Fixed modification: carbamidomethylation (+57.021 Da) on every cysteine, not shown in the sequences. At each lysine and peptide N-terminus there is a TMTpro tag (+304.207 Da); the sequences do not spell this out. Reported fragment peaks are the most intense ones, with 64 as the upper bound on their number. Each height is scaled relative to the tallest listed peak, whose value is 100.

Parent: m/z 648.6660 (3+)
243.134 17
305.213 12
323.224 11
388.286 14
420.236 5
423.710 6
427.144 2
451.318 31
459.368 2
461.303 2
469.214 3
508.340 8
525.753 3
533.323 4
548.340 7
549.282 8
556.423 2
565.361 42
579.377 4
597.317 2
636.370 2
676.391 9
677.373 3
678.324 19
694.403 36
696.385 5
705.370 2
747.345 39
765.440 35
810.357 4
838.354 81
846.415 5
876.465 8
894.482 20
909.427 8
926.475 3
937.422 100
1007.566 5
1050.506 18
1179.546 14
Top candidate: DEECVLEAENK
Posterior probability: 99%
Mods: only the fixed ones; Elemental formula: C69[13C]14H136N16[15N]4O30S; Bonds covered: 10 of 10; Measured neutral mass: 1942.976 Da; Order not fixed by the main ion series: none
Peak identities: 243.13 = internal LE, 305.21 = intact tag, 420.24 = b1, 451.32 = y1, 549.28 = b2, 565.36 = y2, 676.39 = y3-H2O, 677.37 = y3-NH3, 678.32 = b3, 694.40 = y3, 765.44 = y4, 810.36 = a4, 838.35 = b4, 876.47 = y5-H2O, 894.48 = y5, 909.43 = a5, 937.42 = b5, 1007.57 = y6, 1050.51 = b6, 1179.55 = b7

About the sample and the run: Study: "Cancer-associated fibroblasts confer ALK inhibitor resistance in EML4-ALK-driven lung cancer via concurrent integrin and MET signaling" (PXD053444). Species sampled: Homo sapiens. Conditions of this sample: run type: fraction series; extract: whole proteome (no phospho-enrichment); tmt channels: vehicle (DMSO) or ALK inhibitor (AL1), monoculture or coculture with fibroblasts, 4 replicates each; fraction: 01. The peptides come from proteins digested with trypsin. The spectra were recorded on Q Exactive.